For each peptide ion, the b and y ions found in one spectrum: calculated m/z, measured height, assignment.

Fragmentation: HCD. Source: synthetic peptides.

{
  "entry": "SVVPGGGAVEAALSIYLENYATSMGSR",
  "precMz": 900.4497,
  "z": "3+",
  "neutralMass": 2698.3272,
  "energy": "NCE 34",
  "ms2": [[175.1190, 11, "y1"], [187.1077, 100, "b2"], [262.1510, 8, "y2"], [269.1261, 8, "y5^2+"], [286.1761, 24, "b3"], [319.1725, 27, "y3"], [383.2289, 2, "b4"], [450.2129, 20, "y4"], [537.2449, 35, "y5"], [625.3304, 4, "b8"], [638.2927, 50, "y6"], [709.3298, 82, "y7"], [724.3988, 3, "b9"], [853.4414, 8, "b10"], [872.3931, 32, "y8"], [924.4785, 4, "b11"], [986.4360, 63, "y9"], [995.5156, 6, "b12"], [1108.5997, 3, "b13"], [1115.4786, 78, "y10"], [1195.6317, 2, "b14"], [1207.5864, 4, "y24^2+"], [1228.5626, 44, "y11"], [1308.7158, 2, "b15"], [1391.6260, 54, "y12"], [1504.7101, 13, "y13"], [1591.7421, 24, "y14"], [1704.8262, 10, "y15"], [1775.8633, 6, "y16"], [1846.9004, 4, "y17"], [1975.9430, 2, "y18"]]
}

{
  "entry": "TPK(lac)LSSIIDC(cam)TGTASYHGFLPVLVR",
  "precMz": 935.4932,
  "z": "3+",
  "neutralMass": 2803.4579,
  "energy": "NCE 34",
  "ms2": [[175.1190, 63, "y1"], [199.1077, 16, "b2"], [200.1155, 3, "b3^2+"], [274.1874, 6, "y2"], [387.2714, 13, "y3"], [399.2238, 73, "b3"], [400.2316, 15, "b7^2+"], [456.7737, 3, "b8^2+"], [512.3079, 38, "b4"], [519.3163, 25, "y9^2+"], [583.3926, 74, "y5"], [599.3399, 12, "b5"], [644.3641, 5, "y11^2+"], [679.8826, 5, "y12^2+"], [686.3719, 8, "b6"], [696.4767, 25, "y6"], [730.4064, 7, "y13^2+"], [758.9172, 12, "y14^2+"], [799.4560, 8, "b7"], [809.4410, 10, "y15^2+"], [843.5451, 18, "y7"], [900.5665, 100, "y8"], [912.5400, 5, "b8"], [1027.5670, 8, "b9"], [1037.6255, 59, "y9"], [1060.0538, 6, "y19^2+"], [1200.6888, 29, "y10"], [1287.7208, 46, "y11"], [1358.7579, 24, "y12"], [1459.8057, 11, "y13"], [1516.8270, 29, "y14"], [1617.8748, 12, "y15"]]
}

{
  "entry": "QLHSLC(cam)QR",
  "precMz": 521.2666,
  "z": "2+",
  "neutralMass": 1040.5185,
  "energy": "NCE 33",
  "ms2": [[175.1190, 26, "y1"], [242.1499, 1, "b2"], [379.2088, 2, "b3"], [463.2082, 5, "y3"], [466.2408, 1, "b4"], [579.3250, 100, "b5"], [867.4141, 1, "b7"]]
}